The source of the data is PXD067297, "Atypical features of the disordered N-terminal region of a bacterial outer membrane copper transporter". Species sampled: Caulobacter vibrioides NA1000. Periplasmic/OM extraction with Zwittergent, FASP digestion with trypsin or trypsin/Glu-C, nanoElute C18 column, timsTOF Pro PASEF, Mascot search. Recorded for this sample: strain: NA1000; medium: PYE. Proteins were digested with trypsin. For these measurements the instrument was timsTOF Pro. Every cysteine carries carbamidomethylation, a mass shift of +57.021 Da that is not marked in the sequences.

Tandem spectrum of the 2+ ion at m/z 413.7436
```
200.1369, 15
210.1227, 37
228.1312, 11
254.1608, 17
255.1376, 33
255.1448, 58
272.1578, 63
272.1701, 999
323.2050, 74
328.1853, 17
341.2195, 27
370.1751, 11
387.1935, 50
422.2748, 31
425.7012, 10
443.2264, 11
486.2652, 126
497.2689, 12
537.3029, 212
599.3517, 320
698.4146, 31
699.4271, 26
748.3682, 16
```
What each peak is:
m/z 272.1701: y2 +PR
m/z 387.1935: y3 +D
m/z 486.2652: y4 +V
m/z 599.3517: y5 +L
m/z 698.4146: y6 +V
m/z 228.1312: b2 +QV
m/z 341.2195: b3 +L
m/z 254.1608: y2-H2O
m/z 255.1448: y2-NH3
m/z 370.1751: y3-NH3
m/z 210.1227: b2-H2O
m/z 323.2050: b3-H2O
m/z 422.2748: b4-H2O
m/z 537.3029: b5-H2O
m/z 200.1369: a2
m/z 328.1853: int LVD
Best match: QVLVDPR
Posterior probability: 99%
Mods: none
Formula: C36H63N11O11
Precursor mass error: +2.2 ppm
Share of listed intensity explained: 92%
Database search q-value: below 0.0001
Protein match: Outer membrane efflux protein (CCNA_00849, A0A0H3C7Y7)
Residues the ladder does not order: P6-R7